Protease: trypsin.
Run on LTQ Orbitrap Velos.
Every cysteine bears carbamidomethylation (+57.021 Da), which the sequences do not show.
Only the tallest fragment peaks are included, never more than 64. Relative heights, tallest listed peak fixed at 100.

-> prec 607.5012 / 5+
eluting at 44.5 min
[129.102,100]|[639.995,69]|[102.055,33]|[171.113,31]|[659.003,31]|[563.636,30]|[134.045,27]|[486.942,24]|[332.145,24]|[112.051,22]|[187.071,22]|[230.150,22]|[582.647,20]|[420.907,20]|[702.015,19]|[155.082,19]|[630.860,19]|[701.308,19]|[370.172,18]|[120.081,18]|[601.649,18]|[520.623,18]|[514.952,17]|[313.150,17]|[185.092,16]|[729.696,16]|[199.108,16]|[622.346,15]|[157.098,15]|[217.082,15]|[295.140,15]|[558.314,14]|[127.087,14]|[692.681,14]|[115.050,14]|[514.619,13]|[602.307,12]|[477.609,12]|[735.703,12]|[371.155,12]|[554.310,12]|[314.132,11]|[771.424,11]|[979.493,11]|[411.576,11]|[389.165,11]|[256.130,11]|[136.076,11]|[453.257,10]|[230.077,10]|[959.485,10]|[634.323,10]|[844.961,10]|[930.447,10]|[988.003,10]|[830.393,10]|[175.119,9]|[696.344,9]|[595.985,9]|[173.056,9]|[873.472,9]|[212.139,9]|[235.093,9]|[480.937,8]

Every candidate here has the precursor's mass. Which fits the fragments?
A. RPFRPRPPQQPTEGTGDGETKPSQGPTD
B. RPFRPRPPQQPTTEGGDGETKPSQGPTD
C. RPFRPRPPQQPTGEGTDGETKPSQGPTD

The answer is B.

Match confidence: confident, 99%
Annotation:
639.995,b17+++
102.055,Imm-E
171.113,int. PT-CO
659.003,b18+++
563.636,b14+++
134.045,y1+
486.942,b12+++
332.145,y3+
187.071,int. EG
230.150,int. TK
582.647,b15+++
420.907,b10+++
702.015,b19+++
155.082,int. GP
630.860,b10++
701.308,y7+
370.172,int. PSQG
120.081,Imm-F
601.649,b16+++
520.623,b13+++
313.150,int. PSQ
185.092,int. PS
199.108,int. PT
622.346,b10-NH3++
157.098,int. PS-CO
217.082,y2-H2O+
295.140,int. PSQ-H2O
558.314,b9-NH3++
127.087,int. GP-CO
115.050,int. GG
735.703,b20+++
371.155,y4-H2O+
314.132,y3-H2O+
771.424,b13-H2O++
979.493,b18-NH3++
389.165,y4+
256.130,int. GPT
453.257,b11+++
230.077,int. GGD
959.485,b17++
844.961,b14++
930.447,y9+
988.003,b18++
173.056,int. GD
873.472,b15++
212.139,int. TK-H2O
235.093,y2+